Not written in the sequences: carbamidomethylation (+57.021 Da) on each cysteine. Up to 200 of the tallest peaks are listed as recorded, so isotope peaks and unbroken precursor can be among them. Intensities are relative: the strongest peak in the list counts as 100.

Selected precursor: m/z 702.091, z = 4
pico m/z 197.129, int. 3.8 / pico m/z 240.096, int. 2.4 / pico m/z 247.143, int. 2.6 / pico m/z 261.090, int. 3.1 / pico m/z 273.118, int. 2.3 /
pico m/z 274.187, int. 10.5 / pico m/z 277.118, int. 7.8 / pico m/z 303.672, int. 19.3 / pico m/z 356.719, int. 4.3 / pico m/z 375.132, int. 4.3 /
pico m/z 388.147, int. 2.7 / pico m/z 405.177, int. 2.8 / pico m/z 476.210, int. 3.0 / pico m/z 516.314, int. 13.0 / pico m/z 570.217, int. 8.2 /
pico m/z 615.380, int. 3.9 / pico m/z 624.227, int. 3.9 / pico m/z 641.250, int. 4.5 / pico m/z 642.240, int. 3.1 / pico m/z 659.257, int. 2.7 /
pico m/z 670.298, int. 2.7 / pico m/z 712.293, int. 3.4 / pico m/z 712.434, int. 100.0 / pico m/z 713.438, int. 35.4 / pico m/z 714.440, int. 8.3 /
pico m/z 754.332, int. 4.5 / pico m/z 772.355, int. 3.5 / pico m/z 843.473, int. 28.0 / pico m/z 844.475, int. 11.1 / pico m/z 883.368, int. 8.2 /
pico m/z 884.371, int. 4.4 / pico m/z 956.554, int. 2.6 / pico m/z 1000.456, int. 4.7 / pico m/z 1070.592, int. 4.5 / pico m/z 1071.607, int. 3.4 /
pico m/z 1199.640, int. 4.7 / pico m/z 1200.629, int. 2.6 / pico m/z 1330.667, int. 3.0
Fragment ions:
- 274.19: y2 +VR
- 516.31: y4 +LE
- 615.38: y5 +V
- 712.43: y6 +P
- 356.72: y6++
- 843.47: y7 +M
- 956.55: y8 +I
- 1070.59: y9 +N
- 1199.64: y10 +E
- 1330.67: y11 +M
- 659.26: b7
- 772.36: b8 +L
- 1000.46: b10 +EV
- 570.22: b6-H2O
- 641.25: b7-H2O
- 642.24: b7-NH3
- 754.33: b8-H2O
- 883.37: b9-H2O
- 197.13: internal-PV
- 247.14: internal-VF
- 261.09: internal-ME
- 273.12: internal-TGN
- 277.12: internal-FE
- 375.13: internal-MEN
- 388.15: internal-TGND
- 405.18: internal-FEQ
- 476.21: internal-FEQA
- 713.44: y6 M+1
- 714.44: y6 M+2
- 844.48: y7 M+1
- 884.37: b9-H2O M+1
ID: EATGNDALEVFEQAMENIMPVLEVR, 99%
PTMs: none
Monoisotopic mass: 2804.3361 Da
Explained intensity: 89%
Backbone bonds with an ion: 12 of 24
Protein's organism: Streptococcus mutans
Precursor neutral mass: 2804.335 Da

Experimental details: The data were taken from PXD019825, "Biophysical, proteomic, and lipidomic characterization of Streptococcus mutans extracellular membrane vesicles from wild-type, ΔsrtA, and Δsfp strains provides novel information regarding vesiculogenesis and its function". The material is from Streptococcus mutans serotype C. Conditions of this sample: material: cytoplasmic membrane; medium: Terleckyj defined medium; genotype: wild type. Protease for the digest: trypsin. The mass spectrometer used for acquisition was Q Exactive HF.